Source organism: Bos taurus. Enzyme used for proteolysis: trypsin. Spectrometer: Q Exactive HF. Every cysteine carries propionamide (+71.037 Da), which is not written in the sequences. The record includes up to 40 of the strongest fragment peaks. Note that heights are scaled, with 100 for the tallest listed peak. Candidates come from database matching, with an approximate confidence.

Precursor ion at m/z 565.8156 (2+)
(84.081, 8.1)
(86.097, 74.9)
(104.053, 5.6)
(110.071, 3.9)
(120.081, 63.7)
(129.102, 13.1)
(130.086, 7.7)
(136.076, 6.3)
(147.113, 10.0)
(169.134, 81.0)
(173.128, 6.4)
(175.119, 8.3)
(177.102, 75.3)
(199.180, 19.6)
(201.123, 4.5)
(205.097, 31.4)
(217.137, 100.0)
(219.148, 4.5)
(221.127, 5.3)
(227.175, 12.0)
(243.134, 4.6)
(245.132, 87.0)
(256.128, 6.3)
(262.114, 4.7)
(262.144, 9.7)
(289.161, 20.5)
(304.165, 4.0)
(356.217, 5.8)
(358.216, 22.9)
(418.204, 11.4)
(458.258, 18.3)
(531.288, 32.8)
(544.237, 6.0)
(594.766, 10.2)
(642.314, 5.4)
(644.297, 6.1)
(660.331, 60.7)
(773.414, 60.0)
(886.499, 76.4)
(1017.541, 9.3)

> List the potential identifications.
#1 LMLLELENR	99%

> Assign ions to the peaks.
86.097 [Imm-L/I], 104.053 [Imm-M], 175.119 [y1], 199.180 [internal-LL-CO], 217.137 [a2], 227.175 [internal-LL], 243.134 [internal-LE], 245.132 [b2], 289.161 [y2], 356.217 [internal-LLE], 358.216 [b3], 418.204 [y3], 531.288 [y4], 660.331 [y5], 773.414 [y6], 886.499 [y7], 1017.541 [y8]

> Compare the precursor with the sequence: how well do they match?
Against the calculated m/z of 565.8155, the error is +0.1 ppm.

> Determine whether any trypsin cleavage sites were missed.
Zero missed sites.